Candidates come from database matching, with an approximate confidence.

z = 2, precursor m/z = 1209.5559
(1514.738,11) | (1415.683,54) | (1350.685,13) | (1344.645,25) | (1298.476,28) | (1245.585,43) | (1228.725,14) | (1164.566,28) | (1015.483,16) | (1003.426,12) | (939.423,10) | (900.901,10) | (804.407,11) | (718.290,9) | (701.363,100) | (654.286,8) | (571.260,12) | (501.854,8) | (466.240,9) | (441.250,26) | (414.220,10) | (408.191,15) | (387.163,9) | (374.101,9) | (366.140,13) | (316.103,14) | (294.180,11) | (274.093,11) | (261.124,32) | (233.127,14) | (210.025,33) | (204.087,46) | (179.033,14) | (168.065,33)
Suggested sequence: C[+39.9949]KGLEM[+15.9949]DAVAVTEEGQPYFFK, probability 70%
Neutral mass: 2417.097 Da
Fragment matches:
294.18 y2 +FK
441.25 y3 +F
701.36 y5 +PY
1015.48 y8 +EGQ
1245.59 y10 +TE
1344.65 y11 +V
1415.68 y12 +A
1514.74 y13 +V
571.26 b5
718.29 b6 +M[+15.9949]
1003.43 b9 +DAV
939.42 b9-CH4SO
233.13 int(PY-CO)
261.12 int(PY)
408.19 int(PYF)

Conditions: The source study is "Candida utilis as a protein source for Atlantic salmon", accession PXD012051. The sample comes from Salmo salar. Sample details: material: blood plasma. The digestion used trypsin. Spectra from Q Exactive.